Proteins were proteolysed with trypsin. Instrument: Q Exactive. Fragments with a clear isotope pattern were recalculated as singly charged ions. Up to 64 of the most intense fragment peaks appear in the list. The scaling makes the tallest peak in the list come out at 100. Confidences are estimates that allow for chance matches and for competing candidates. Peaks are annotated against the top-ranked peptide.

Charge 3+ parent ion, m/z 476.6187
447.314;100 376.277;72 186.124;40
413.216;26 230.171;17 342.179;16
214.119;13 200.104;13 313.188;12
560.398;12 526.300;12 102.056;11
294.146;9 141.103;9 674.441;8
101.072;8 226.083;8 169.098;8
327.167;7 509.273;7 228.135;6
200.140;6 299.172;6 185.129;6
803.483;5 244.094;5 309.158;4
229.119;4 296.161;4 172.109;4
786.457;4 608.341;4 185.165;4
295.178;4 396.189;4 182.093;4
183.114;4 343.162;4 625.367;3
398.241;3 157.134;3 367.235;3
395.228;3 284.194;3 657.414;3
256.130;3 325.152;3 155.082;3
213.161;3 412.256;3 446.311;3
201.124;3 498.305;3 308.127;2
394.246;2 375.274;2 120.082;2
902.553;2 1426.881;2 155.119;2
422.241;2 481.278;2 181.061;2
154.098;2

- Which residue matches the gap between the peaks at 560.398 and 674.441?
  Here the gap is 114.043, a match for asparagine (N) with its residue mass of 114.043.

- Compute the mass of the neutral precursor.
  1426.834 Da; that is (m/z − 1.00728) times 3.

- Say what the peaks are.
  376.277 (y1), 447.314 (y2), 560.398 (y3), 674.441 (y4), 803.483 (y5), 902.553 (y6), 214.119 (b2), 342.179 (b3), 413.216 (b4), 526.300 (b5), 625.367 (b6), 786.457 (y5-NH3), 325.152 (b3-NH3), 396.189 (b4-NH3), 509.273 (b5-NH3), 608.341 (b6-NH3), 186.124 (a2), 498.305 (a5), 157.134 (internal AL-CO), 172.109 (internal QA-CO), 185.129 (internal AL), 185.165 (internal LV-CO), 200.104 (internal QA), 200.140 (internal VQ-CO), 201.124 (internal VE-CO), 213.161 (internal LV), 226.083 (internal EN-H2O), 228.135 (internal VQ), 229.119 (internal VE), 244.094 (internal EN), 299.172 (internal VQA), 313.188 (internal QAL), 343.162 (internal VEN), 412.256 (internal VQAL), 101.072 (Q immonium), 102.056 (E immonium), 230.171 (intact tag)

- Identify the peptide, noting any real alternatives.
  {"NVQALVENLAK[TMT6plex]": "99%"}